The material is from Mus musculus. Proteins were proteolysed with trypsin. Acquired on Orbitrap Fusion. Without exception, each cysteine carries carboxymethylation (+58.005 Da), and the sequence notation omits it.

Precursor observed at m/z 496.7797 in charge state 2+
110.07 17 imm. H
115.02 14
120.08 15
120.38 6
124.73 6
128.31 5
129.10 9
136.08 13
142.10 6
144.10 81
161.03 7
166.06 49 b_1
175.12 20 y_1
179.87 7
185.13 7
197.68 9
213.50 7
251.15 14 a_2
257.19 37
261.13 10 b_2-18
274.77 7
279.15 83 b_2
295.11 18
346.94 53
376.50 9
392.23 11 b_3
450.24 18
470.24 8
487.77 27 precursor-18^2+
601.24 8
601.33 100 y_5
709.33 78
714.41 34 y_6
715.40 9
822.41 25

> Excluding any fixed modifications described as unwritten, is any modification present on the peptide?
Yes. Modification list: formylation on the N-terminus.

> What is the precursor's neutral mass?
Take the m/z, subtract 1.00728, multiply what remains by 2, and you get 991.545 Da.

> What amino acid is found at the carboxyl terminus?
R, arginine.

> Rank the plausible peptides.
1. (fo)-HLLPLTDR (prob. 0.85)

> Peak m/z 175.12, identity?
The signal at m/z 175.12 is annotated y_1: the last residue (R), charge 1+.